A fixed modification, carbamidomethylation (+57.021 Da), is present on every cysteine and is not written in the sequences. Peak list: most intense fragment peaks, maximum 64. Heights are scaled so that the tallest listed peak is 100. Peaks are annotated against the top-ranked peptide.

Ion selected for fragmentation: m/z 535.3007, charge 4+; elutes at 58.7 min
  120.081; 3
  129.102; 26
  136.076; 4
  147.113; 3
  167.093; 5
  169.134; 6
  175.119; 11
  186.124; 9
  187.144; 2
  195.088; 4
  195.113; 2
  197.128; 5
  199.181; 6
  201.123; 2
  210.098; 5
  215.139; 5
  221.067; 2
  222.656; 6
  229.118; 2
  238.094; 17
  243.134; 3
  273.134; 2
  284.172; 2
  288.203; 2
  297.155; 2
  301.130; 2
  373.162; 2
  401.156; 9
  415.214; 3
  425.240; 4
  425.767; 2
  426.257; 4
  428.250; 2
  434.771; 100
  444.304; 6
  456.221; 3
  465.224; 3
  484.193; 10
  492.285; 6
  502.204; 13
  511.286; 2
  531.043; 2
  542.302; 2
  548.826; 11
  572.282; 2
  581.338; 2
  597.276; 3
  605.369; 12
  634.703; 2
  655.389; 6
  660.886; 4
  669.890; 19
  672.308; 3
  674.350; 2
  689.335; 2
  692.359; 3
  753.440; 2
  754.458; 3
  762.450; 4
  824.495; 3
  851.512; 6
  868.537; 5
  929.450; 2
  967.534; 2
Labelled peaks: 175.119 is y1+ +R, 288.203 is y2+ +I, 444.304 is y3+ +R, 222.656 is y3++, 868.537 is y7+, 434.771 is y7++, 492.285 is y8++ +D, 548.826 is y9++ +I, 605.369 is y10++ +I, 669.890 is y11++ +E, 762.450 is y13++ +GK, 238.094 is b2+ +[Carbamyl]-GH, 401.156 is b3+ +Y, 502.204 is b4+ +T, 672.308 is b6+ +IG, 929.450 is b8+ +KE, 465.224 is b8++, 542.302 is y4-NH3+, 655.389 is y5-NH3+, 754.458 is y6-NH3+, 851.512 is y7-NH3+, 425.767 is y7-H2O++, 426.257 is y7-NH3++, 660.886 is y11-H2O++, 753.440 is y13-H2O++, 484.193 is b4-H2O+, 597.276 is b5-H2O+, 456.221 is b8-H2O++, 210.098 is a2+, 373.162 is a3+, 531.043 is p-NH3++++, 169.134 is internal PV-CO, 186.124 is internal GK, 187.144 is internal TI-CO, 197.128 is internal PV, 201.123 is internal ID-CO, 215.139 is internal TI, 229.118 is internal ID, 243.134 is internal EI, 273.134 is internal HY-CO, 301.130 is internal HY, 425.240 is internal IDPV, 428.250 is internal IGKE, 581.338 is internal PVLDR, 136.076 is Imm-Y
Leading candidate: [Carbamyl]-GHYTIGKEIIDPVLDRIR
Posterior probability: 99%
Formula: C95H156N28O28
Calculated mass: 2137.1644 Da
Mass error: +4.3 ppm
Bond coverage: 13 of 17
Protein match: Tubulin alpha-4A chain (TUBA4A, P68366)
Residues: 106-123
Measured neutral mass: 2137.174 Da

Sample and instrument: The sample originates from Homo sapiens. Conditions of this sample: clinical group: histologically normal; time: adult; material: natural killer cells; extract: basic reversed-phase peptide fractionation; method: basic reversed-phase fractionation, LTQ Orbitrap Elite; fraction: 24. Cleaved with trypsin. Precursor fragmentation: HCD.